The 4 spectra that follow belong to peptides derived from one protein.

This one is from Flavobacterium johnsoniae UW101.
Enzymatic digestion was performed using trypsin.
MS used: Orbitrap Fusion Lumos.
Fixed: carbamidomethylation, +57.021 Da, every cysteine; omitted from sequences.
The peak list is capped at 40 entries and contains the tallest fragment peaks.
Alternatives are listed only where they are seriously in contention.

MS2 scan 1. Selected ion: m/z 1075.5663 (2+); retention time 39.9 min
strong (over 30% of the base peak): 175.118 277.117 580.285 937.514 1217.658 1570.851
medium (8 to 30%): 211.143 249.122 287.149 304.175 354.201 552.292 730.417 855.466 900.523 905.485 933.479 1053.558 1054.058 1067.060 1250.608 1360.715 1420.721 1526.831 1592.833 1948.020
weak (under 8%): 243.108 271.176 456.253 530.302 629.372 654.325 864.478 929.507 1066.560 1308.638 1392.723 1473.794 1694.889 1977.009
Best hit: FEFRPLE[Methyl]PGYGLTVGNALR
Reliability: strong, 90%
Marked peaks:
175.118: y1
211.143: PL internal
243.108: GNA internal
249.122: a2
271.176: y2-NH3
277.117: b2
304.175: FR internal
354.201: PLE[Methyl] internal
456.253: y4-NH3
530.302: y5
552.292: y11-NH3^2
580.285: b4
629.372: y6
654.325: b11^2
730.417: y7
855.466: y16-NH3^2
900.523: y9
905.485: a7
933.479: b7
937.514: y17^2
1066.560: prec-H2O^2
1067.060: prec-NH3^2
1217.658: y12
1250.608: b10
1360.715: y13
1392.723: a12
1420.721: b12
1473.794: y14
1570.851: y15

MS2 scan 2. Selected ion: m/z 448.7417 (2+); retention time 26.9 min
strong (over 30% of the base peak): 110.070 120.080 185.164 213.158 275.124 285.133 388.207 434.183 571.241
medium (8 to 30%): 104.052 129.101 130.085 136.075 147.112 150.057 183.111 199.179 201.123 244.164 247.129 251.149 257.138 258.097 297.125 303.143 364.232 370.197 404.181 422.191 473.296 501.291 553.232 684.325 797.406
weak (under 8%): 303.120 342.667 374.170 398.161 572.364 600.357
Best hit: VLIHHFM
Reliability: very strong, 99%
Marked peaks:
104.052: imm(M)
110.070: imm(H)
120.080: imm(F)
150.057: y1
185.164: a2
213.158: b2
247.129: HH-CO internal
251.149: IH internal
257.138: HF-CO internal
275.124: HH internal
285.133: HF internal
297.125: y2
342.667: y5^2
364.232: LIH internal
388.207: IHH internal
422.191: HHF internal
434.183: y3
501.291: LIHH internal
553.232: y4-H2O
571.241: y4
572.364: a5
600.357: b5
684.325: y5
797.406: y6

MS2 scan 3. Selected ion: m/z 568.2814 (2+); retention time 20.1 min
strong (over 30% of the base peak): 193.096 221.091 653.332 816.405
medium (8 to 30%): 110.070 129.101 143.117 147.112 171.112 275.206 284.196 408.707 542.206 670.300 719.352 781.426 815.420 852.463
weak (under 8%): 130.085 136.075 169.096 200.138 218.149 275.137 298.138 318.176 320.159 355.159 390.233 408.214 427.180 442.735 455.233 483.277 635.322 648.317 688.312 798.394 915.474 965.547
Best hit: GYVPAEEN[Deamidated]KK
Reliability: very strong, 99%
Marked peaks:
129.101: y1-H2O
130.085: y1-NH3
136.075: imm(Y)
147.112: y1
169.096: PA internal
193.096: a2
221.091: b2
275.206: y2
298.138: PAE internal
320.159: b3
390.233: y3
408.707: y7^2
427.180: PAEE internal
542.206: PAEEN[Deamidated] internal
648.317: y5
670.300: PAEEN[Deamidated]K internal
719.352: y6
798.394: y7-H2O
816.405: y7
915.474: y8

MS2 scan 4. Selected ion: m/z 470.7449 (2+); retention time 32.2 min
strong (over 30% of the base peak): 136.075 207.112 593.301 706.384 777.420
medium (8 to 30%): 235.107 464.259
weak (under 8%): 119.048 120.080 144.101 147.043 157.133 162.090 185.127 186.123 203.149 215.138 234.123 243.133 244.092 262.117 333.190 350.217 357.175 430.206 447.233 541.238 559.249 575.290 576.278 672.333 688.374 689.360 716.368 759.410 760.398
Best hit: YAIENFR[Dimethyl]
Reliability: strong, 90%
Marked peaks:
120.080: imm(F)
136.075: imm(Y)
157.133: AI-CO internal
185.127: AI internal
186.123: y1-NH3
203.149: y1
207.112: a2
215.138: IE-CO internal
234.123: NF-CO internal
235.107: b2
243.133: IE internal
244.092: EN internal
262.117: NF internal
333.190: y2-NH3
350.217: y2
357.175: IEN internal
447.233: y3-NH3
464.259: y3
575.290: y4-H2O
576.278: y4-NH3
593.301: y4
688.374: y5-H2O
689.360: y5-NH3
706.384: y5
759.410: y6-H2O
760.398: y6-NH3
777.420: y6

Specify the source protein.
DNA-directed RNA polymerase subunit alpha (rpoA, A5FN15).

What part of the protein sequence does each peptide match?
FEFRPLEPGYGLTVGNALR (24-42), GYVPAEENKK (151-160), YAIENFR (182-188), VLIHHFM (220-226).

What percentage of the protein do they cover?
Residue count: 43 covered of 330 total (13%).